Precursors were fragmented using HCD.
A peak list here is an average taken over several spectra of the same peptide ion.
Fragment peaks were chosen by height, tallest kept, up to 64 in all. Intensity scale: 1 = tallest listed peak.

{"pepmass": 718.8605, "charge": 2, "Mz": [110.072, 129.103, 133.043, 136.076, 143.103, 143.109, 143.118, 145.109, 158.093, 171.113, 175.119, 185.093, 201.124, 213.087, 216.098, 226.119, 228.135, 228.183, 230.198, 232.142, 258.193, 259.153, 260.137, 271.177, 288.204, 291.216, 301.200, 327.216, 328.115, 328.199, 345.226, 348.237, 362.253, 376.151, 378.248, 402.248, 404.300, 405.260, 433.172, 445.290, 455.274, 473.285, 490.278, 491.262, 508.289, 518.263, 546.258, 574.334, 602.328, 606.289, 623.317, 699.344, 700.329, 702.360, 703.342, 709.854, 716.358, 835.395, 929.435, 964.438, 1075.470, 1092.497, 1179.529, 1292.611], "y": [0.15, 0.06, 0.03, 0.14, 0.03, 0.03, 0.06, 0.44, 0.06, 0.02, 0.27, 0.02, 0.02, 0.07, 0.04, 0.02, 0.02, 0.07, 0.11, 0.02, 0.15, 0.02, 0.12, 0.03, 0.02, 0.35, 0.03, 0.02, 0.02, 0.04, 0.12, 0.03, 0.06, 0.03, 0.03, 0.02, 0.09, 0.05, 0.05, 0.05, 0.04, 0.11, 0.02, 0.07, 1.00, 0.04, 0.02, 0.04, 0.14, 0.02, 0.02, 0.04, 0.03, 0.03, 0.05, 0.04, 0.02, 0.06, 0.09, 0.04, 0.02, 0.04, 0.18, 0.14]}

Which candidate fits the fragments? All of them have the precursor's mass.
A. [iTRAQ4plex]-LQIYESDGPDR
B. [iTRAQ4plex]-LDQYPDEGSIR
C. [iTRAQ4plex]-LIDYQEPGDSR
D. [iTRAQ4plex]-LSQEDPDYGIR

Select D ([iTRAQ4plex]-LSQEDPDYGIR).

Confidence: high
Assigned peaks: 175.119 (y1) | 288.204 (y2) | 508.289 (y4) | 623.317 (y5) | 835.395 (y7) | 964.438 (y8) | 1179.529 (y10) | 258.193 (b1) | 345.226 (b2) | 473.285 (b3) | 602.328 (b4) | 929.435 (b7) | 1092.497 (b8) | 158.093 (y1-NH3) | 271.177 (y2-NH3) | 328.199 (y3-NH3) | 490.278 (y4-H2O) | 491.262 (y4-NH3) | 606.289 (y5-NH3) | 702.360 (y6-H2O) | 703.342 (y6-NH3) | 327.216 (b2-H2O) | 455.274 (b3-H2O) | 699.344 (b5-H2O) | 700.329 (b5-NH3) | 1075.470 (b8-NH3) | 230.198 (a1) | 445.290 (a3) | 574.334 (a4) | 709.854 (p-H2O++) | 143.118 (internal GI-CO) | 171.113 (internal GI) | 185.093 (internal DP-CO) | 213.087 (internal DP) | 216.098 (internal SQ) | 328.115 (internal DPD) | 376.151 (internal PDY) | 433.172 (internal PDYG) | 546.258 (internal PDYGI) | 136.076 (imm(Y)) | 145.109 (intact tag)